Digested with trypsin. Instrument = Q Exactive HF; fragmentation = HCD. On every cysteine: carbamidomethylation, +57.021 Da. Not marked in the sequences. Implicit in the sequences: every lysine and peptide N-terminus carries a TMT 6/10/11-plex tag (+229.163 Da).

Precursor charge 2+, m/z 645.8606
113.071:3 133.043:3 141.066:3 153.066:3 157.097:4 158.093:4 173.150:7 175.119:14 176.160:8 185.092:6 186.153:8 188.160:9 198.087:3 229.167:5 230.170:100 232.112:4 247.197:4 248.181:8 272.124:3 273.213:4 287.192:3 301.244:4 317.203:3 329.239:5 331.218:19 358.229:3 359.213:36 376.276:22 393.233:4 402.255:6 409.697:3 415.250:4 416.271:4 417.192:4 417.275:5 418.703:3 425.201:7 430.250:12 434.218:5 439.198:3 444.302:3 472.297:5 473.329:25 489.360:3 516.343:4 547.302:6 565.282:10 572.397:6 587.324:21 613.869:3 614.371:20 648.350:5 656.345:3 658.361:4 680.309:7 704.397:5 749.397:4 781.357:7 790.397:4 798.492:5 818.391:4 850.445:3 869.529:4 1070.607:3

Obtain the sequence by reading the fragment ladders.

For precursor m/z 645.8606 and charge 2+: neutral mass 1289.707 Da.

Beginning at water plus a proton (19.018), read the y ions from the C-terminus:
y1 376.276: +357.258 = K(+229.16)
y2 473.329: +97.053 = P
y4 704.397: +231.068 = possibly A + C(+57.02) (order not shown)
Subtracting the last y ion from MH+: 586.32 = an unread stretch

b series, read from the N-terminus, starting from a proton (1.007):
b1 359.213: +358.206 = E with the terminal +229.16
b2 472.297: +113.084 = L/I
b3 587.324: +115.027 = D
b4 658.361: +71.037 = A
b5 818.391: +160.030 = C(+57.02)
The whole peptide (MH+ - H2O) lies 454.31 above the last b ion, matching possibly K(+229.16) + P (order not shown)

The peptide assignment is ELDACPK, for which the calculated mass is 1289.706 Da. The ladders do not distinguish L from I.

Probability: 0.98
Fragment ions:
tag ion	230.170
b1	359.213
y2	473.329
y1	376.276
b3	587.324
a1	331.218
b2	472.297
y4	704.397
b4	658.361
a5	790.397
b5	818.391
a2	444.302
C(cam) immonium	133.043